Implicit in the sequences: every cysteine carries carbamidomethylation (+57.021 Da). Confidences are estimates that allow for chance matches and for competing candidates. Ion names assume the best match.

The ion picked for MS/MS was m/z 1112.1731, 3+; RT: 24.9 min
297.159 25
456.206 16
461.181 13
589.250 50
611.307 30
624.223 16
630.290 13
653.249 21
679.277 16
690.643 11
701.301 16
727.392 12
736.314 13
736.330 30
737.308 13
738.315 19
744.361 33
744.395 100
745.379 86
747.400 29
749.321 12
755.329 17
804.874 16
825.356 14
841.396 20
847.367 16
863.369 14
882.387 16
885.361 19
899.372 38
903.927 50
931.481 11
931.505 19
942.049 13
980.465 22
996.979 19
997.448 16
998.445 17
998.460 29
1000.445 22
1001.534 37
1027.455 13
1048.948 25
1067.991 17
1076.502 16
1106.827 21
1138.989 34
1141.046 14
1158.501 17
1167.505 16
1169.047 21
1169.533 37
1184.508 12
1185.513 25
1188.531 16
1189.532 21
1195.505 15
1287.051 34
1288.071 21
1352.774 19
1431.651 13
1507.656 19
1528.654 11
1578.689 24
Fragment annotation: 744.395 (y7), 1001.534 (y10 +ASV), 611.307 (y12^2+ +YG), 804.874 (y16^2+), 903.927 (y18^2+ +PT), 996.979 (y19^2+ +W), 1169.047 (y23^2+), 589.250 (b6), 736.314 (b7 +F), 899.372 (b8 +Y), 998.445 (b9 +V), 1184.508 (b11 +GE), 1528.654 (b14 +TGW), 456.206 (b5-H2O)
ID: GSTDIDFYVGETGWPTEGSNYGASVPSVENAK
P(correct): 90%
Close rivals: n/a
Elemental formula: C146H212N36O54
Matched intensity: 30%
Cleavages seen: 11 of 31
Taxon: Pichia kudriavzevii
Observed mass: 3333.497 Da

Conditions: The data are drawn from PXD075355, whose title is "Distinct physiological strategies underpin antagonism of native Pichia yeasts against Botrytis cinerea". Organisms in this study: Pichia kudriavzevii and Pichia kluyveri. The sample: material: cells from culture; treatment: mono-culture. The enzyme used for digestion was trypsin. Measurements were performed with timsTOF Pro as the instrument.